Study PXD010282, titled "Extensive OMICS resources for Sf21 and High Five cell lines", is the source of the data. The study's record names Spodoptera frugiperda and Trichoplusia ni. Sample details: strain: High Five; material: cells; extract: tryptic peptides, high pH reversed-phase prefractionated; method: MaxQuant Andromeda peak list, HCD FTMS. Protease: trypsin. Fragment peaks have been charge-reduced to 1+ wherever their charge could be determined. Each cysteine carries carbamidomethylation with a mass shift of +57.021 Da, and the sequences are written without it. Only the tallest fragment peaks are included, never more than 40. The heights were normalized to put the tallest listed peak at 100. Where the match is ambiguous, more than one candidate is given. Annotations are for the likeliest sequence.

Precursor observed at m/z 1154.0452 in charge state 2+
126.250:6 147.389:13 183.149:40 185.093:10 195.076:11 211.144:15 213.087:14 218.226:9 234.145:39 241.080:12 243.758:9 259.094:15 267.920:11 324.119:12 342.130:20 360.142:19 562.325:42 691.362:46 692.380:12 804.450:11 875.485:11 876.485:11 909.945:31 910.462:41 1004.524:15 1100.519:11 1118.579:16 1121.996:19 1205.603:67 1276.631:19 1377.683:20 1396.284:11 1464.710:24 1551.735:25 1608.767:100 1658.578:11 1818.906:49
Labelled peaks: 234.145 y2 +SK | 562.325 y5 +TNI | 691.362 y6 +E | 804.450 y7 +I | 875.485 y8 +A | 1004.524 y9 +E | 1118.579 y10 +N | 1205.603 y11 +S | 1276.631 y12 +A | 1377.683 y13 +T | 1464.710 y14 +S | 1551.735 y15 +S | 1608.767 y16 +G | 1818.906 y18 +PL | 909.945 y18^2+ | 360.142 b3 +ETE | 213.087 b2-H2O | 342.130 b3-H2O | 183.149 internal PL-CO | 211.144 internal PL | 241.080 internal EE-H2O | 259.094 internal EE | 876.485 y8 iso1
Top hit: ETEEPLGSSTASNEAIETNISK - very high, 99%
Modified residues: none; Intensity explained: 78%; Bond coverage: 15 of 21; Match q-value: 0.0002; Protein match: Uncharacterized protein LOC113496571 (LOC113496571, A0A7E5VU14); Species: Trichoplusia ni; Measured neutral mass: 2306.076 Da; Order not fixed by the main ion series: E1-E3, P5-L6, T18-I20, S21-K22